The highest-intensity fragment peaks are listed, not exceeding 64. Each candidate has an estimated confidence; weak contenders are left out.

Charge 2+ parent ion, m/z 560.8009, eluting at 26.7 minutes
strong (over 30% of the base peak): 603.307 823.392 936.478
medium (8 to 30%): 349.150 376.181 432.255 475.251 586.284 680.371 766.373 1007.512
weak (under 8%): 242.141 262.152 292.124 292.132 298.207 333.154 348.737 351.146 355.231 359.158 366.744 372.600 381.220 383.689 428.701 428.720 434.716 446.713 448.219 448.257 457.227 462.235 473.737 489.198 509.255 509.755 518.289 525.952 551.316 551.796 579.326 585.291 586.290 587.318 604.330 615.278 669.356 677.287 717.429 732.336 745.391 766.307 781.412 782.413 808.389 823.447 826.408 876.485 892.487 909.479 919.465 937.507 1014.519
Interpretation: LALGYQVNDK [high]
PTMs: none
Bonds covered: 7 of 9
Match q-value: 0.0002
Protein's organism: Caulobacter vibrioides
Measured neutral mass: 1119.587 Da
Assigned peaks:
- b3+, 298.207
- int. GYQ, 349.150
- b4+, 355.231
- y3-NH3+, 359.158
- y3+, 376.181
- y6++, 383.689
- int. GYQV, 448.219
- int. LGYQ, 462.235
- y4+, 475.251
- b5+, 518.289
- p-H2O++, 551.796
- y5-H2O+, 585.291
- y5-NH3+, 586.284
- y5+, 603.307
- y6+, 766.373
- y7+, 823.392
- y8-NH3+, 919.465
- y8+, 936.478
- y9+, 1007.512

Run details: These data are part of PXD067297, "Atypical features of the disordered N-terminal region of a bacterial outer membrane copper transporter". The sample material stems from Caulobacter vibrioides NA1000. Conditions of this sample: strain: NA1000; medium: PYE. The peptides come from proteins digested with trypsin. The spectra were recorded on timsTOF Pro.